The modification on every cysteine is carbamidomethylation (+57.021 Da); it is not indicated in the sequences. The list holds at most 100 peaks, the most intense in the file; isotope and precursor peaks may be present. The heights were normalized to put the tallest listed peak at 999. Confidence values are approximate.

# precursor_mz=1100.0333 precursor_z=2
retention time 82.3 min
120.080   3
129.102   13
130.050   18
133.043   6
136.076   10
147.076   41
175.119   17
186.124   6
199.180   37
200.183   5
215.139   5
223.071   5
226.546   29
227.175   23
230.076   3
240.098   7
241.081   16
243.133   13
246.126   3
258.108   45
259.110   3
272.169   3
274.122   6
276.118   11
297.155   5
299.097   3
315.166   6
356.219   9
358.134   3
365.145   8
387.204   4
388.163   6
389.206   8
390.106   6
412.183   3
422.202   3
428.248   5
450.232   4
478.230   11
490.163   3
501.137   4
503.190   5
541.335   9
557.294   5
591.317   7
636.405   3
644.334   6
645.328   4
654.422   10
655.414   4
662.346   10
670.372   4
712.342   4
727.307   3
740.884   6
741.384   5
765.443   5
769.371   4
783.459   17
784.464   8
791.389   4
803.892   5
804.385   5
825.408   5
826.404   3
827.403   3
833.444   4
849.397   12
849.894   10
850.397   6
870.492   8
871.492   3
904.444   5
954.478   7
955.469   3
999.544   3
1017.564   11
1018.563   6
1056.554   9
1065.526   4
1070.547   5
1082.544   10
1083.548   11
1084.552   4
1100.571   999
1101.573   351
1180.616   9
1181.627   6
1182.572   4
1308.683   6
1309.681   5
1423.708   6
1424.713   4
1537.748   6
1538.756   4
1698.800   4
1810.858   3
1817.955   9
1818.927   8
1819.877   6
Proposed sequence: IIEGKLESFYQDNCLLEQ
ID confidence: 99%
PTMs: only the fixed ones
Elemental formula: C97H151N23O33S
Monoisotopic mass: 2198.0565 Da
Precursor mass error: -2.0 ppm
Intensity explained: 22%
Cleavages seen: 15 of 17
Protein: Elongation factor Ts (tsf, H9UB54)
Residues: 143-160
Precursor neutral mass: 2198.052 Da
Peptide ends: one end was not made by the enzyme
Order not shown by the fragments: G4-K5
Peak identities:
- 120.08: immonium F
- 130.05: y1-NH3
- 133.04: immonium C(cam)
- 136.08: immonium Y
- 147.08: y1
- 186.12: internal GK
- 199.18: a2
- 200.18: a2 isotope
- 215.14: internal IE-CO
- 227.18: b2
- 230.08: internal DN
- 243.13: internal IE
- 246.13: internal CL-CO
- 258.11: y2-H2O
- 259.11: y2-H2O isotope
- 274.12: internal CL
- 276.12: y2
- 297.16: internal EGK-H2O
- 315.17: internal EGK
- 356.22: b3
- 358.13: internal QDN
- 387.20: internal CLL
- 388.16: internal NCL
- 389.21: y3
- 390.11: internal DNC
- 428.25: internal IEGK
- 503.19: internal DNCL
- 541.34: b5
- 636.41: b6-H2O
- 654.42: b6
- 765.44: b7-H2O
- 769.37: b13++
- 783.46: b7
- 784.46: b7 isotope
- 849.40: b14++
- 849.89: b14++ isotope
- 850.40: b14++ 2nd isotope
- 870.49: b8
- 871.49: b8 isotope
- 999.54: b9-H2O
- 1017.56: b9
- 1018.56: b9 isotope
- 1180.62: b10
- 1181.63: b10 isotope
- 1308.68: b11
- 1309.68: b11 isotope
- 1423.71: b12
- 1424.71: b12 isotope
- 1537.75: b13
- 1538.76: b13 isotope
- 1810.86: b15

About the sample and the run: Source organism: Fervidobacterium pennivorans DSM 9078. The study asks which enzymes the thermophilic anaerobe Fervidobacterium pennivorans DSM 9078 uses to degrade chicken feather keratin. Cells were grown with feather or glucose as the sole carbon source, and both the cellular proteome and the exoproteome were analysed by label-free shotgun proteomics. Sample conditions: strain: DSM 9078; genome: CP003260. The protein sample was treated with trypsin for digestion. Instrument = Orbitrap Exploris 480.